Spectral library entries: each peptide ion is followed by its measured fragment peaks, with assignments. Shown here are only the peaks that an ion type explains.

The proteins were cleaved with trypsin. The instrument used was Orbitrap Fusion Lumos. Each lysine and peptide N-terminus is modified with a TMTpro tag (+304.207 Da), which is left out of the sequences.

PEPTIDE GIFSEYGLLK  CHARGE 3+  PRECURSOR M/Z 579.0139
120.081	96	imm. F
136.075	493	imm. Y
199.071	50	int(SE-H2O)
217.081	36	int(SE)
221.092	48	int(YG)
305.214	57	tag ion
362.236	94	b1
447.325	60	a2
451.320	999	y1
475.320	320	b2
564.404	735	y2
594.393	38	a3
622.388	333	b3
677.489	95	y3
681.427	26	a4
691.410	209	b4-H2O
709.420	255	b4
734.509	210	y4
810.467	107	a5
820.452	105	b5-H2O
838.463	848	b5
897.574	28	y5
973.529	32	a6
1001.525	102	b6
1058.547	462	b7
1171.636	27	b8
Assignment confidence: 99%

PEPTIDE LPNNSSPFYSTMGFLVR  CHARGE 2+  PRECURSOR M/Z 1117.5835
175.119	63	y1
305.214	178	tag ion
326.146	46	int(PNN)
390.303	482	a1
418.298	999	b1
591.360	43	y5
722.398	49	y6
823.446	37	y7
830.466	47	b5
910.487	39	y8
917.496	81	b6
1109.068	35	precursor-NH3++
1317.661	129	y11
1491.728	57	y13
1492.726	87	y13 13C
1799.855	70	y16-NH3
1816.868	238	y16
Assignment confidence: 99%

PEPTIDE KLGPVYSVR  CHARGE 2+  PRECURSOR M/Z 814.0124
175.119	380	y1
305.214	167	tag ion
361.218	146	y3
552.373	247	b5++
633.906	375	b6++
668.414	133	b7-H2O++
677.419	195	b7++
717.949	135	b8-H2O++
720.402	202	y6
726.955	167	b8++
737.515	456	b1
777.424	410	y7
805.006	248	precursor-H2O++
805.498	999	precursor-NH3++
850.598	246	b2
890.505	493	y8
907.617	151	b3
1353.833	118	b7
Assignment confidence: 99%

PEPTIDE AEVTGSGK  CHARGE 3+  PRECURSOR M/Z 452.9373
117.066	28	int(GS-CO)
145.061	52	int(GS)
159.076	37	int(TG)
201.123	12	int(VT)
226.164	29	y1++
254.674	23	y2++
289.185	17	y3-H2O++
298.191	23	y3++
305.214	63	tag ion
317.696	118	y4-H2O++
368.221	21	y5-H2O++
376.252	203	b1
451.320	216	y1
477.299	95	a2
505.294	999	b2
508.341	459	y2
576.368	108	a3
595.373	149	y3
604.362	404	b3
634.385	70	y4-H2O
652.395	192	y4
687.403	19	b4-H2O
705.410	70	b4
735.429	30	y5-H2O
744.420	14	b5-H2O
753.443	34	y5
762.432	58	b5
Assignment confidence: 99%